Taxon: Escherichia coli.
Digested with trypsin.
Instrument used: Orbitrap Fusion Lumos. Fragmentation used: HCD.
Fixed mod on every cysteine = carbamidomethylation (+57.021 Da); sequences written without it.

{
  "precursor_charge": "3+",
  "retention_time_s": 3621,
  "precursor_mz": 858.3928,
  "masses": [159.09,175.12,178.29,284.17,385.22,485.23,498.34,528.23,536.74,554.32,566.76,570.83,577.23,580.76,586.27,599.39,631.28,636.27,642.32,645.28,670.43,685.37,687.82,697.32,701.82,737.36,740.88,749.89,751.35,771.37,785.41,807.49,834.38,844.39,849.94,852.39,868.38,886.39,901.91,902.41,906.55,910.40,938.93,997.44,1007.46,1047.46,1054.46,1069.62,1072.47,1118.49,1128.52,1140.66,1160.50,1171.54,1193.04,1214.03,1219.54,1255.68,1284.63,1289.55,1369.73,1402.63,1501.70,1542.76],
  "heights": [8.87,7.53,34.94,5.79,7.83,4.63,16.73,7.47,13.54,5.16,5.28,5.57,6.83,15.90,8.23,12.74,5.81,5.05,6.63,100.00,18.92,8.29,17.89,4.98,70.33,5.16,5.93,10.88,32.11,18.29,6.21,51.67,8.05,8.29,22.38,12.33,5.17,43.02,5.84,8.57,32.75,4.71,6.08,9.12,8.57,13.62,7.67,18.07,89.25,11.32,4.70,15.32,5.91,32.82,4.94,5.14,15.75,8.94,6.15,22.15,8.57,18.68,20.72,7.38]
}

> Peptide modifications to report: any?
No modification to report.

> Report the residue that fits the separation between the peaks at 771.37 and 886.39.
The separation is 115.02, consistent with aspartate (D) at residue mass 115.03.

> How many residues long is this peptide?
The peptide has 20 residues.

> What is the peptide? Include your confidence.
- TSEELHHYYEIVWDEEQTHK (confidence 99%)

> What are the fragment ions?
159.09 imm(W) | 284.17 y2 | 385.22 y3 | 528.23 y8-NH3^2 | 536.74 y8^2 | 580.76 b9^2 | 586.27 y9^2 | 636.27 b10-H2O^2 | 642.32 y5 | 645.28 b10^2 | 697.32 b6 | 701.82 b11^2 | 751.35 b12^2 | 771.37 y6 | 834.38 b7 | 844.39 b13^2 | 852.39 precursor-H2O^3 | 868.38 y7-H2O | 886.39 y7 | 901.91 b14^2 | 902.41 b14^2 isotope | 938.93 y14^2 | 997.44 b8 | 1007.46 y15^2 | 1054.46 y8-H2O | 1072.47 y8 | 1128.52 y17^2 | 1160.50 b9 | 1171.54 y9 | 1193.04 y18^2 | 1214.03 b19^2 | 1284.63 y10 | 1289.55 b10 | 1402.63 b11 | 1501.70 b12

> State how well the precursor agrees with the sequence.
Theory gives m/z 858.3908; the error is then +2.3 ppm.

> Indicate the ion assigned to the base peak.
At m/z 645.28 the ion is b10^2, which denotes the first 10 residues (TSEELHHYYE), charge 2+.

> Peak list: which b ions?
b6, b7, b8, b9, b10, b11, b12, b13, b14 and b19.

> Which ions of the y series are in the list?
y2, y3, y5, y6, y7, y8, y9, y10, y14, y15, y17 and y18.